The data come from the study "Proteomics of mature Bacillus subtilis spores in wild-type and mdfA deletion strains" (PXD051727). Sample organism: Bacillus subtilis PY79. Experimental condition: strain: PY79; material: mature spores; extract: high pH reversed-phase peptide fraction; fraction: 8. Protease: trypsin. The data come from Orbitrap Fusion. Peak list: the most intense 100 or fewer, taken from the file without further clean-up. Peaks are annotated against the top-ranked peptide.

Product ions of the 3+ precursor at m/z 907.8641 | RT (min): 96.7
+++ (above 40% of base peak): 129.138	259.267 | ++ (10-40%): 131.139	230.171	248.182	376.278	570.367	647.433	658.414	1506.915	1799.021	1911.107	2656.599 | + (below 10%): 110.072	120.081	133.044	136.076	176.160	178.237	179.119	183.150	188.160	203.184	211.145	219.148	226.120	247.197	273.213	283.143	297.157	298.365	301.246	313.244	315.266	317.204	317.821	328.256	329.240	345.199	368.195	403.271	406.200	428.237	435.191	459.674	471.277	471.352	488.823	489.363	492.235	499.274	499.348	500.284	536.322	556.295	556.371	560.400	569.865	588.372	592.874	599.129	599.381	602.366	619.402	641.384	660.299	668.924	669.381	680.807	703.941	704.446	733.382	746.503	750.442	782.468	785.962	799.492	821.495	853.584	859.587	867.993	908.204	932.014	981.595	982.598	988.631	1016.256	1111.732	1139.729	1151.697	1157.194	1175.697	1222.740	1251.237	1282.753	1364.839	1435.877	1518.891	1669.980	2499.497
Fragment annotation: 376.278: y1 | 489.363: y2 | 560.400: y3 | 647.433: y4 | 746.503: y5 | 859.587: y6 | 988.631: y7 | 1151.697: y8 | 1222.740: y9 | 1518.891: y12 | 345.199: b1 | 492.235: b2 | 733.382: b5 | 602.366: b7(2+) | 750.442: b10(2+) | 785.962: b11(2+) | 932.014: b13(2+) | 471.352: y2-H2O | 428.237: b2-CH4SO | 499.274: b3-CH4SO | 556.295: b4-CH4SO | 669.381: b5-CH4SO | 782.468: b6-CH4SO | 1139.729: b7-CH4SO | 1364.839: b9-CH4SO | 1435.877: b10-CH4SO | 1506.915: b11-CH4SO | 1669.980: b12-CH4SO | 1799.021: b13-CH4SO | 317.204: a1 | 136.076: immonium Y | 230.171: intact tag | 129.138: reporter ion | 131.139: reporter ion
Likeliest peptide: [TMT6plex]-DM[Oxidation]AGLLK[TMT6plex]PQAAYELVSALK[TMT6plex]
Posterior probability: 0.99
Alternative assignments: n/a
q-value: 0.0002; Protein: Pyruvate carboxylase (pyc, Q9KWU4); Protein's organism: Bacillus subtilis; Neutral mass: 2720.570 Da; Order not fixed by the main ion series: A3-L5, L6-K7, P8-A10